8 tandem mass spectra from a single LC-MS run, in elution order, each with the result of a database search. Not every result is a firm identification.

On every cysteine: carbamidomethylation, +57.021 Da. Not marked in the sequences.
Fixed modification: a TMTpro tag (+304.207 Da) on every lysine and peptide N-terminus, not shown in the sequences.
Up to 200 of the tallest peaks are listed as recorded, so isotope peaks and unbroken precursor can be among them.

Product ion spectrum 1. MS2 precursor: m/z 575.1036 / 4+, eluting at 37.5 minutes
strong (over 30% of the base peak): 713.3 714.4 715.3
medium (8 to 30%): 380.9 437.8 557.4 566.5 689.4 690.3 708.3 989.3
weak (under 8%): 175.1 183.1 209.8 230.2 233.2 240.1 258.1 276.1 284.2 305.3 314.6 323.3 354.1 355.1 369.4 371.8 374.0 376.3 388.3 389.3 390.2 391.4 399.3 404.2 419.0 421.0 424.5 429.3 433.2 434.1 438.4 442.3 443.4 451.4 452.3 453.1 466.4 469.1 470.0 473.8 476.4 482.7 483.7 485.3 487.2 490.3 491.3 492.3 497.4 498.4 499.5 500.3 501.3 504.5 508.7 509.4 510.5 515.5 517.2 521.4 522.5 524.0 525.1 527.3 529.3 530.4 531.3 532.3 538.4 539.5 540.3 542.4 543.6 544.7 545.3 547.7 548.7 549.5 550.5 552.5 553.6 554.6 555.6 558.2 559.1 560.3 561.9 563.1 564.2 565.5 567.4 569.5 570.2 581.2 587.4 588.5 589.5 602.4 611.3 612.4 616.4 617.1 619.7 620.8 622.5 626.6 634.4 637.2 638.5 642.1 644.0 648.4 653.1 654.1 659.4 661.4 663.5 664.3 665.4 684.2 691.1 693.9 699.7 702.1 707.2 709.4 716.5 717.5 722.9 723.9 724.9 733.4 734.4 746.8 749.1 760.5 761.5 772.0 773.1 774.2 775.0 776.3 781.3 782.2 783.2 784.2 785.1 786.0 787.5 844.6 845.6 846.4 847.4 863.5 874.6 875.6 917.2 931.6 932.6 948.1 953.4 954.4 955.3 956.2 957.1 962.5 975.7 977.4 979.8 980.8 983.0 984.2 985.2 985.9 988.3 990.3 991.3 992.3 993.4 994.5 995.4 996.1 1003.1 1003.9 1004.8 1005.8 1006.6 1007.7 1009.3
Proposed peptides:
1. KQQEEYKK	0.90
PTMs: only the fixed ones
Share of listed intensity explained: 2%
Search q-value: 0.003
Order not shown by the fragments: K1-Q3, E5-K7
Annotated peaks: y1 at 451.4; b4²⁺ at 561.9; y5²⁺ at 653.1; y4²⁺ at 588.5; y1 isotope at 452.3

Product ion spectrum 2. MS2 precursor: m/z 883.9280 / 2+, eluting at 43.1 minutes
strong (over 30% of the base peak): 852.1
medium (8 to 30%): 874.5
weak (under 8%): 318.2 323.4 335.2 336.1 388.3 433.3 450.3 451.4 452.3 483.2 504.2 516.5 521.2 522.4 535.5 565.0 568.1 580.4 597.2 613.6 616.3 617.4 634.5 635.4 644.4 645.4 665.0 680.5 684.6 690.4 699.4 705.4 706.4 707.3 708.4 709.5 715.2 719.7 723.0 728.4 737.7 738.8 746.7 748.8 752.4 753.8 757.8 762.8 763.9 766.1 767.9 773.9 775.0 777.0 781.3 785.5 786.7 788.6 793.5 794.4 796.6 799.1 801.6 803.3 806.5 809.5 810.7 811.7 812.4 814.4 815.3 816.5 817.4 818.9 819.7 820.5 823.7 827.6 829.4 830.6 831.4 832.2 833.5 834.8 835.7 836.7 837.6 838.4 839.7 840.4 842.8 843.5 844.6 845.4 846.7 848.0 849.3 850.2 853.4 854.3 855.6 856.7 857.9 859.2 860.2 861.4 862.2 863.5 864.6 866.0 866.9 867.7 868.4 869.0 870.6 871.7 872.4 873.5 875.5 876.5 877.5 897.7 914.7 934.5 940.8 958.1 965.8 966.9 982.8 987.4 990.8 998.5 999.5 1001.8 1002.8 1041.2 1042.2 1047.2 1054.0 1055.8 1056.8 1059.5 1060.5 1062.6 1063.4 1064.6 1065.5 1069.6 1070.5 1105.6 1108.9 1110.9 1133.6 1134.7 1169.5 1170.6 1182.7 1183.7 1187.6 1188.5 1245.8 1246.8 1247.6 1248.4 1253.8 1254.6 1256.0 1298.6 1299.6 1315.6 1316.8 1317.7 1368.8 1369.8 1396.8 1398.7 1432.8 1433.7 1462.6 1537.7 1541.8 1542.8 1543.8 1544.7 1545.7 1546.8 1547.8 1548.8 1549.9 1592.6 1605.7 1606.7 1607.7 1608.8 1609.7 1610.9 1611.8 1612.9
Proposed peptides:
1. M(+15.99)QQPEQALADCR	0.90
PTMs: oxidation on M1
Share of listed intensity explained: 16%
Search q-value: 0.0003
Order not shown by the fragments: M1-Q3, P4-D10, C11-R12
Annotated peaks: prec-H2O²⁺ at 874.5; y2 at 335.2; b10 at 1432.8; y9 at 1059.5; b3 at 708.4; b10 isotope at 1433.7; y9 isotope at 1060.5; b3 isotope at 709.5

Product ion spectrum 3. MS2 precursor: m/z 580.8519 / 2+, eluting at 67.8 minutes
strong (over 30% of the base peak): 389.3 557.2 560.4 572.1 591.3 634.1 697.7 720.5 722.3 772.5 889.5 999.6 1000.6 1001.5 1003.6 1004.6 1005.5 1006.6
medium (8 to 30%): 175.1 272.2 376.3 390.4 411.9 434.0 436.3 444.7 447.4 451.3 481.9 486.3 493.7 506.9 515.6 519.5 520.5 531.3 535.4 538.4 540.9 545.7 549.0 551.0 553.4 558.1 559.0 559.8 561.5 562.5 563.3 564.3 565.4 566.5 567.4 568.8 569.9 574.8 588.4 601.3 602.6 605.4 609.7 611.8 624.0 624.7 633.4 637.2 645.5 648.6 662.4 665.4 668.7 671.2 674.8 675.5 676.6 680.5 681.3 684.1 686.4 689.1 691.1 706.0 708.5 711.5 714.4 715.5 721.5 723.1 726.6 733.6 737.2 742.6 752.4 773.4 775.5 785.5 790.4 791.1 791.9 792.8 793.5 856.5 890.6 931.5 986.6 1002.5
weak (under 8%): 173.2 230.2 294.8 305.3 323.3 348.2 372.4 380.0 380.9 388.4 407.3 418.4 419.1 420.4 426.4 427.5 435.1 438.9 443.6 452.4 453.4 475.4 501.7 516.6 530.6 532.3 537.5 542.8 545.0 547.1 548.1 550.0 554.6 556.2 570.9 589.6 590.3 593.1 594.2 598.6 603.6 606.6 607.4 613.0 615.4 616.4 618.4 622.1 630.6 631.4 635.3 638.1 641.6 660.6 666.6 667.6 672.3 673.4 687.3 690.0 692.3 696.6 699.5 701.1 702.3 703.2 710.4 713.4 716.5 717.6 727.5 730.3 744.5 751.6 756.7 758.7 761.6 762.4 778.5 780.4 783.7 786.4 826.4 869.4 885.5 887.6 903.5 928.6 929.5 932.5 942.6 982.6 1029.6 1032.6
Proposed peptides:
1. AALPDLTR	0.90
PTMs: only the fixed ones
Share of listed intensity explained: 17%
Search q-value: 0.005
Order not shown by the fragments: P4-D5, L6-T7
Annotated peaks: b5 at 772.5; y3 at 389.3; prec-H2O²⁺ at 572.1; b3 at 560.4; y3 isotope at 390.4; y7 at 785.5; b7 at 986.6; b1 at 376.3; b2 at 447.4; b5 isotope at 773.4; y1 at 175.1; y5 at 601.3; y6 at 714.4; b3 isotope at 561.5; y7 isotope at 786.4

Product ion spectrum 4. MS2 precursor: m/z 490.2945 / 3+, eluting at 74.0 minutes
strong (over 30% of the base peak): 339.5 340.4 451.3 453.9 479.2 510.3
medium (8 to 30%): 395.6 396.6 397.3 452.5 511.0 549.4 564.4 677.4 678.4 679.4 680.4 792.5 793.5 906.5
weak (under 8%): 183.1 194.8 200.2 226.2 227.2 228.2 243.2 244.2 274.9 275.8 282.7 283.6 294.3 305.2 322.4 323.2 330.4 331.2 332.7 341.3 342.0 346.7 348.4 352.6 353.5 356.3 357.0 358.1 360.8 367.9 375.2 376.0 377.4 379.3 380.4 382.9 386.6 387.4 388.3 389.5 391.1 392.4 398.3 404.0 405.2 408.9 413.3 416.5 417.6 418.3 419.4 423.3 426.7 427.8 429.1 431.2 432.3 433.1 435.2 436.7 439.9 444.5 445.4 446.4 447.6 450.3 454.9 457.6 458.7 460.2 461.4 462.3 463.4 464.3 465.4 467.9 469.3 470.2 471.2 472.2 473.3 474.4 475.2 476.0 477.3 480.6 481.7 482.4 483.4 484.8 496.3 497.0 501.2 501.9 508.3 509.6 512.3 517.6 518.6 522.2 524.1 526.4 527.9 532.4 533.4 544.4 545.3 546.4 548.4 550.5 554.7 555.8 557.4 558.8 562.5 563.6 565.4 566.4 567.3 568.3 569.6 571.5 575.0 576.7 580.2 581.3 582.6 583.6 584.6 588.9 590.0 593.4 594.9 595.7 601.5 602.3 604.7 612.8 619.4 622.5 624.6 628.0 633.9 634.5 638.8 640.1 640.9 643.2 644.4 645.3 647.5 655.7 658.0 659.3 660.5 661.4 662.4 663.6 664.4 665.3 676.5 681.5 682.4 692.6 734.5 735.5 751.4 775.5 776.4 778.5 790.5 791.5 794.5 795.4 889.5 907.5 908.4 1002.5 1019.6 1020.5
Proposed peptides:
1. GGIM(+15.99)LPEK	0.80
2. M(+15.99)PEINIK	0.15
More than one sequence is compatible with the scan.
Annotated peaks for the leading candidate: y1 at 451.3; y3²⁺ at 339.5; y3 at 677.4; b5 at 792.5; b5²⁺ at 396.6; b4 at 679.4; y1 isotope at 452.5; y4²⁺ at 395.6; b4 isotope at 680.4; b6²⁺ at 445.4; b4-H2O at 661.4; b3 at 532.4; y5²⁺ at 469.3; b4-H2O isotope at 662.4; b3 isotope at 533.4

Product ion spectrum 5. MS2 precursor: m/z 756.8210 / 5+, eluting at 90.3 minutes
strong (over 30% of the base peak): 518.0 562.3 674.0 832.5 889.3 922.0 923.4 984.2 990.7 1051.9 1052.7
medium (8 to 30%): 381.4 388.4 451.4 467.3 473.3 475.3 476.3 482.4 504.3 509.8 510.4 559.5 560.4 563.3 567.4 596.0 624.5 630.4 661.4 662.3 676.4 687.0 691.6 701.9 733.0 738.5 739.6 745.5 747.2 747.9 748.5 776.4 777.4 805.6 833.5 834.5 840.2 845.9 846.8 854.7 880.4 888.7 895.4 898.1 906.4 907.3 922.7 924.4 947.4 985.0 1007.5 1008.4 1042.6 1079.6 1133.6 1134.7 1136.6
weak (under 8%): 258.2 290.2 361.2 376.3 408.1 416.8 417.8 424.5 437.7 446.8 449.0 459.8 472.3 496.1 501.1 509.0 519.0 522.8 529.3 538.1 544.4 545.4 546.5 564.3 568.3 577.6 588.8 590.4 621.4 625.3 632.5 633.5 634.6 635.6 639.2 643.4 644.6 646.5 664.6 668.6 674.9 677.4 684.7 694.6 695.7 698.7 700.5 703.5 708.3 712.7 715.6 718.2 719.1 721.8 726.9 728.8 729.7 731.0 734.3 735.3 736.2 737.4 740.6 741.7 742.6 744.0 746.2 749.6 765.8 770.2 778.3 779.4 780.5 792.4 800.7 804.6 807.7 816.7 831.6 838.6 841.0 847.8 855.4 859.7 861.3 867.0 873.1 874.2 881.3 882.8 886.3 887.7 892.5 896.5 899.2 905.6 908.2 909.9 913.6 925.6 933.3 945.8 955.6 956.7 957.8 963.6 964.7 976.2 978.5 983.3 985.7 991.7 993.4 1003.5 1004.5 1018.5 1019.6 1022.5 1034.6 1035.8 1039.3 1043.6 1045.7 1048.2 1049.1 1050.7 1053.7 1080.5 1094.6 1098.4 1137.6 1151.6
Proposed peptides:
1. AQQEAWVEKPSFGKPLEEHLMISGR	0.98
PTMs: only the fixed ones
Share of listed intensity explained: 15%
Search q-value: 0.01
Order not shown by the fragments: Q3-A5, V7-K9, P10-H19, L20-R25
Annotated peaks: y16²⁺ at 1051.9; b5 at 832.5; y19³⁺ at 922.0; b10²⁺ or y18³⁺ at 888.7; b9²⁺ at 840.2; b5 isotope at 833.5; b2 at 504.3; y6 at 676.4; b1 at 376.3; b6 at 1018.5; y6 isotope at 677.4

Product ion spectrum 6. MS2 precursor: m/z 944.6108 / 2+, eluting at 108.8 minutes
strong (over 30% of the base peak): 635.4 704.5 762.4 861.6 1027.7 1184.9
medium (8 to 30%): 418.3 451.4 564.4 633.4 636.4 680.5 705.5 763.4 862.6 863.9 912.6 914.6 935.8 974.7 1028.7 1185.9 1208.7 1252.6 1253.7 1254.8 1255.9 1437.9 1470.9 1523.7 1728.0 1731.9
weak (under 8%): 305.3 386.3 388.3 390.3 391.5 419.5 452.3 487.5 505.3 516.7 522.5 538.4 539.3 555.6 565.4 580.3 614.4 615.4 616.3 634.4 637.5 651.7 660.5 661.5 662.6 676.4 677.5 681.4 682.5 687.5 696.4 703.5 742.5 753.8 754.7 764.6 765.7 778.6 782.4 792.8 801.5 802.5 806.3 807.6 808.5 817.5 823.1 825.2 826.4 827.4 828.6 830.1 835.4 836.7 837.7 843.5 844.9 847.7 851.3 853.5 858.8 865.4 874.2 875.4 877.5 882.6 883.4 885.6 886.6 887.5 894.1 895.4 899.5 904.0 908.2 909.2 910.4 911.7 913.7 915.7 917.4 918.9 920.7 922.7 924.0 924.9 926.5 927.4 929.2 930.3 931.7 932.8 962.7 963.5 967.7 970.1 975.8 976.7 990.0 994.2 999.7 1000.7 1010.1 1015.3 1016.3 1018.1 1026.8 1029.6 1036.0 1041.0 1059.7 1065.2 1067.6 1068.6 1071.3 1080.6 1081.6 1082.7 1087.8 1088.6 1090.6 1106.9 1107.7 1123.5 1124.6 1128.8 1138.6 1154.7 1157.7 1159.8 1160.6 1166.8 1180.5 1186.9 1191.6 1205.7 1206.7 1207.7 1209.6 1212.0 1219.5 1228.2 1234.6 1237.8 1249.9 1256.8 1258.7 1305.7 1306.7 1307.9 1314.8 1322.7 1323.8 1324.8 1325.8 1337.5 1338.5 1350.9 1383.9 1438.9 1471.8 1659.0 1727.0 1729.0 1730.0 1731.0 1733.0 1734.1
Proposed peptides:
1. LSQAPLLPSLLK	0.99
PTMs: only the fixed ones
Share of listed intensity explained: 47%
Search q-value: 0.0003
Order not shown by the fragments: P5-L6
Annotated peaks: y5 at 861.6; b7 at 1027.7; y8 at 1184.9; b4 at 704.5; y1 at 451.4; y5 isotope at 862.6; b3 at 633.4; b6 at 914.6; y8 isotope at 1185.9; b1 at 418.3; b7 isotope at 1028.7; y9 at 1255.9; y6 at 974.7; prec-H2O²⁺ at 935.8; y11 at 1470.9; y2 at 564.4; b4 isotope at 705.5; b11 at 1437.9; y11 isotope at 1471.8; y3 at 677.5; y4 at 764.6; b3-H2O at 615.4; y1 isotope at 452.3; b6 isotope at 915.7; b3 isotope at 634.4; y6 isotope at 975.8; y9 isotope at 1256.8; b2 at 505.3; y2 isotope at 565.4; y10 at 1383.9; b11 isotope at 1438.9; y8-H2O at 1166.8; y4 isotope at 765.7; y3-NH3 at 660.5; a1 at 390.3; b1 isotope at 419.5; b8-NH3 at 1107.7

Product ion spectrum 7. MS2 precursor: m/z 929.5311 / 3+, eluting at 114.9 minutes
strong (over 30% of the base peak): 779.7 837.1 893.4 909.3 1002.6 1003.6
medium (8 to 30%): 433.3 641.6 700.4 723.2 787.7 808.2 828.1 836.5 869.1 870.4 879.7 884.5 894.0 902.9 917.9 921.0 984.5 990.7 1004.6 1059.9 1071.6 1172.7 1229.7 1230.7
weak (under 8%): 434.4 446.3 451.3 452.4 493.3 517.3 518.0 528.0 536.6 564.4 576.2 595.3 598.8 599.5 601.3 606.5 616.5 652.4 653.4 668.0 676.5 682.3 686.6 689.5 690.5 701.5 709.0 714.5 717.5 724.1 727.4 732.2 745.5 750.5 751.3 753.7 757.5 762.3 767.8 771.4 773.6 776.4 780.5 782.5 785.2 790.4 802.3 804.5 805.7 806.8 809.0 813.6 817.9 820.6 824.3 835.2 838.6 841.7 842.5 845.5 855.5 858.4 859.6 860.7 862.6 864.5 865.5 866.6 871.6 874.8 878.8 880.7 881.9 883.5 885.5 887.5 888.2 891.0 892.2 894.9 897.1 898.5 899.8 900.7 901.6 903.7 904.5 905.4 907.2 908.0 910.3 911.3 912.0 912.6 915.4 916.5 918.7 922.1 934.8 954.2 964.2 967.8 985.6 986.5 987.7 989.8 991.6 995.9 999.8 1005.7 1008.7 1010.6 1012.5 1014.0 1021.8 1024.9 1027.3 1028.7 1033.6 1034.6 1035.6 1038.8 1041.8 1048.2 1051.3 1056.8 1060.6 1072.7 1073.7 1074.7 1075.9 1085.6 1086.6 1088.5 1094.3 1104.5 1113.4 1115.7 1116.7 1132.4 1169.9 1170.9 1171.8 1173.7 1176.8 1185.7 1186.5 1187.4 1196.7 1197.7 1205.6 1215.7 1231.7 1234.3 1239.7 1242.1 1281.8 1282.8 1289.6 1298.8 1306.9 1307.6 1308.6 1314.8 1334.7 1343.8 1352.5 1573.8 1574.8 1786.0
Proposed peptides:
1. QPAVGINSPLYLGGIPTSTGLSALR	0.99
PTMs: only the fixed ones
Share of listed intensity explained: 38%
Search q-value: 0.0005
Order not shown by the fragments: P2-A3, P9-L10, Y11-L12, P16-T17, T19-L21, S22-R25
Annotated peaks: y10 at 1002.6; b15²⁺ at 893.4; y10 isotope at 1003.6; b12²⁺ at 779.7; b14²⁺ at 836.5; b6 at 870.4; b13²⁺ at 808.2; b4 at 700.4; b8 at 1071.6; b7 at 984.5; y13 at 1229.7; y13 isotope at 1230.7; y12 at 1172.7; b15-H2O²⁺ or b15-NH3²⁺ at 884.5; b10²⁺ at 641.6; b1 at 433.3; b6 isotope at 871.6; b8 isotope at 1072.7; y12 isotope at 1173.7; b7 isotope at 985.6; b4 isotope at 701.5; b10 at 1281.8; y11 at 1115.7; y8 at 804.5; b3 at 601.3; b5 at 757.5; y7 at 717.5; b10 isotope at 1282.8; y8 isotope at 805.7; y11 isotope at 1116.7; y4 at 446.3; b1 isotope at 434.4

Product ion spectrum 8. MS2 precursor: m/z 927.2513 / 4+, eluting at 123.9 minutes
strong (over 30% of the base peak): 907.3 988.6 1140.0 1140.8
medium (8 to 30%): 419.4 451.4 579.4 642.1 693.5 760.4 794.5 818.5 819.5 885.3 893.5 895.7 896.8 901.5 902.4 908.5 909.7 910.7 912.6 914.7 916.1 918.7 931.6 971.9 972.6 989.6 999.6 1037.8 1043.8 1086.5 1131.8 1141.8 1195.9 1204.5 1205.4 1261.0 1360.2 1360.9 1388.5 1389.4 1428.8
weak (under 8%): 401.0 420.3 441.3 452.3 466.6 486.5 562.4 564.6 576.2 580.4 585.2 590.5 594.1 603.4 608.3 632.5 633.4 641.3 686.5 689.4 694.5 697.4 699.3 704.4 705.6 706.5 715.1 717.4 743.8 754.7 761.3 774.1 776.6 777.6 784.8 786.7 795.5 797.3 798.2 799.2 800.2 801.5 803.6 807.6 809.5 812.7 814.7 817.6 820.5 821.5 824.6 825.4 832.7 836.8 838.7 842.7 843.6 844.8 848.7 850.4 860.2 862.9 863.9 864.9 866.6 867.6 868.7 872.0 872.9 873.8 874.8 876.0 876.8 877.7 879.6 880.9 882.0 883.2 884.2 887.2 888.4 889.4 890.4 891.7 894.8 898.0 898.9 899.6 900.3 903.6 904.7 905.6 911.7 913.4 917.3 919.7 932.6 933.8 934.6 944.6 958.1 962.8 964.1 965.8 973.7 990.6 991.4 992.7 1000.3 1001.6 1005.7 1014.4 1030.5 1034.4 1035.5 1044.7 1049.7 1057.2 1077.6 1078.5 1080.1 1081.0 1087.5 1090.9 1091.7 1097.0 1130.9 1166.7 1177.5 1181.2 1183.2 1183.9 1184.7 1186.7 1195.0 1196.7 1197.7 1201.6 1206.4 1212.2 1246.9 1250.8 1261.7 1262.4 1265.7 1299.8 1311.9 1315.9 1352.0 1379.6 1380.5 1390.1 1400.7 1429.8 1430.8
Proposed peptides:
1. NPSTNLGPTLEPEEVVEHLMHGILTNQK	0.99
PTMs: only the fixed ones
Share of listed intensity explained: 35%
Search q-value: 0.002
Order not shown by the fragments: P2-S3, P8-T9, P12-E14, V16-L24
Annotated peaks: y17²⁺ at 1140.0; y21³⁺ at 907.3; b7 at 988.6; y18²⁺ at 1204.5; b24³⁺ at 971.9; y17³⁺ at 760.4; y21²⁺ at 1360.2; b7 isotope at 989.6; b5 at 818.5; y22²⁺ at 1388.5; b1 at 419.4; y1 at 451.4; y4 at 794.5; b5 isotope at 819.5; y3 at 693.5; y14³⁺ at 642.1; y19²⁺ at 1261.0; b11 at 1428.8; y2 at 579.4; y13²⁺ at 912.6; b6 at 931.6; y4 isotope at 795.5; b11 isotope at 1429.8; b4 at 704.4; b3 at 603.4; y3 isotope at 694.5; b10 at 1299.8; y2 isotope at 580.4; y1 isotope at 452.3; b9 at 1186.7; b1 isotope at 420.3

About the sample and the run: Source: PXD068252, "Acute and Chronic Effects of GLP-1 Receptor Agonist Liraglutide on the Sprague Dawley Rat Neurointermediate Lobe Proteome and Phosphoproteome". Sample origin: Rattus norvegicus. Trypsin digestion, TMTpro 16-plex labelling, high pH reversed-phase fractionation (20 fractions), optional TiO2/FeNTA phosphopeptide enrichment, nano-LC-MS/MS on Orbitrap Fusion Lumos. The sample: material: neurointermediate lobe of pituitary; strain: Sprague Dawley; fraction: 12. The digesting enzyme was trypsin. Measured on Orbitrap Fusion Lumos (CID). Low-resolution MS/MS; allow 0.5 m/z on fragment masses.